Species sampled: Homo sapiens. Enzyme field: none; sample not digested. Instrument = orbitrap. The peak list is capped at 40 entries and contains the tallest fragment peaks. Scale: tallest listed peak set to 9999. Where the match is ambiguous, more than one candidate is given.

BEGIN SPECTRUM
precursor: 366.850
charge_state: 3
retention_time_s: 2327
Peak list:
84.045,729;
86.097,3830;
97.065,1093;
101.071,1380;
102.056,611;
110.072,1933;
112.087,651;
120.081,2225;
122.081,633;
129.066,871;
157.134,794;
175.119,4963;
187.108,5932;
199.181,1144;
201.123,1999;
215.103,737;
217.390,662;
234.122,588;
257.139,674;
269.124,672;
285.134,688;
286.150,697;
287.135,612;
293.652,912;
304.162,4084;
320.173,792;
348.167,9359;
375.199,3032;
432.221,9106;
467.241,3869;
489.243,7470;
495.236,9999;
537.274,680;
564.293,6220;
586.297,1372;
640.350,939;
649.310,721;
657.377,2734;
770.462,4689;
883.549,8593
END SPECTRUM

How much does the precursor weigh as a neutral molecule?
1097.528 Da, which is the difference m/z − 1.00728 multiplied by 3.

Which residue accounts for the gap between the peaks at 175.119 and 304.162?
Between the peaks lies a gap of 129.043, matching glutamate (E), for which the residue mass is 129.043.

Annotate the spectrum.
175.12 is y1, 304.16 is y2, 375.20 is y3, 432.22 is y4, 489.24 is y5, 586.30 is y6, 293.65 is y6(2+), 286.15 is y2-H2O, 287.14 is y2-NH3, 348.17 is b3-H2O, 495.24 is b4-H2O, 649.31 is b6-H2O, 102.06 is a1, 201.12 is a2, 101.07 is int(GA-CO), 129.07 is int(GA), 257.14 is int(HF-CO), 285.13 is int(HF), 84.05 is imm E-H2O, 110.07 is imm H, 112.09 is imm R-NH3, 120.08 is imm F

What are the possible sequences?
EVHFPGGAER (prob. 0.99)

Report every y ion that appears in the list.
y1, y2, y3, y4, y5 and y6.